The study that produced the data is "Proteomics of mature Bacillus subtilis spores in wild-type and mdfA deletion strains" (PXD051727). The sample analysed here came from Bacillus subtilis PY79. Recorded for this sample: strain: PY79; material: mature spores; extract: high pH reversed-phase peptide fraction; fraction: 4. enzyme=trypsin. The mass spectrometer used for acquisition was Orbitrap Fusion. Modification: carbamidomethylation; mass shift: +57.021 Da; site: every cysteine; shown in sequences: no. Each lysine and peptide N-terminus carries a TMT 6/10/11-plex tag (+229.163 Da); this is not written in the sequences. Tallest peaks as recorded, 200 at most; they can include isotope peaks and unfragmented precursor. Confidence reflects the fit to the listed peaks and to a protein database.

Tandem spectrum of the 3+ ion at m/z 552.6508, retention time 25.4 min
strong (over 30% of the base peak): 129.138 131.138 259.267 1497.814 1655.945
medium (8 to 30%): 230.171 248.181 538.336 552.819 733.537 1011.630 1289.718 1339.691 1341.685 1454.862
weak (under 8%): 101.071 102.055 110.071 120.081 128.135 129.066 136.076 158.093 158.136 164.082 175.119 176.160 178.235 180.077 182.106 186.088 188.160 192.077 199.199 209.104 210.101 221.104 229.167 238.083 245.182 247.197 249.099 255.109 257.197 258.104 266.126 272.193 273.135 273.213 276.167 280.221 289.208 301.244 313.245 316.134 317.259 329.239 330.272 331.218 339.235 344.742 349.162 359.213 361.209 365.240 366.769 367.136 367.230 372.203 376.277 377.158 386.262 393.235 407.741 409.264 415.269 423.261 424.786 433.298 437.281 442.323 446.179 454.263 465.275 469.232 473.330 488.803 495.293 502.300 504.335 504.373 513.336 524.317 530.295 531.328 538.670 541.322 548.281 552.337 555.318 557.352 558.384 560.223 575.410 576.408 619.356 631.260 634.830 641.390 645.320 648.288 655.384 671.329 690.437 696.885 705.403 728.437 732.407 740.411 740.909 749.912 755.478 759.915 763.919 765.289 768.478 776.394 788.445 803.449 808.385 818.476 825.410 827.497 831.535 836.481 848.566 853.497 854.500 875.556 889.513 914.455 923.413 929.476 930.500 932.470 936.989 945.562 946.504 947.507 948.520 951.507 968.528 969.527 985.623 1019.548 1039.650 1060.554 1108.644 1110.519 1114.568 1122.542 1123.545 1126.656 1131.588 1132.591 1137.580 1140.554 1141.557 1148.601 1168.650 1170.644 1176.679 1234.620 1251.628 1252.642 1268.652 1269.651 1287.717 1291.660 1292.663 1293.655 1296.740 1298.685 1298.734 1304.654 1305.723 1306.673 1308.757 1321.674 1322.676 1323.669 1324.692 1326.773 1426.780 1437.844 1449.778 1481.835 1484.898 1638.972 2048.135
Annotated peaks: 376.28 [y(1) +K], 733.54 [y(2) +K], 848.57 [y(3) +D], 424.79 [y(3)++], 1011.63 [y(4) +Y], 1126.66 [y(5) +D], 1289.72 [y(6) +Y], 367.23 [b(1) +H], 530.30 [b(2) +Y], 645.32 [b(3) +D], 808.39 [b(4) +Y], 923.41 [b(5) +D], 831.54 [y(3)-NH3], 1108.64 [y(5)-H2O], 555.32 [y(5)-NH3++], 339.24 [a(1)], 502.30 [a(2)], 1655.95 [precursor], 110.07 [immonium H], 136.08 [immonium Y], 230.17 [tag ion], 128.14 [reporter], 129.14 [reporter], 131.14 [reporter]
Ranking: {"HYDYDKK": "highly likely, 90%"}
Modified residues: only the fixed ones
Elemental formula: C68[13C]12H121N14[15N]3O20
Precursor error: +1.1 ppm
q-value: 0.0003
Protein: Uncharacterized protein YnzH (ynzH, O31802)
Position in protein: 42-48
Taxon: Bacillus subtilis
Observed mass: 1654.931 Da
Order taken from the database: none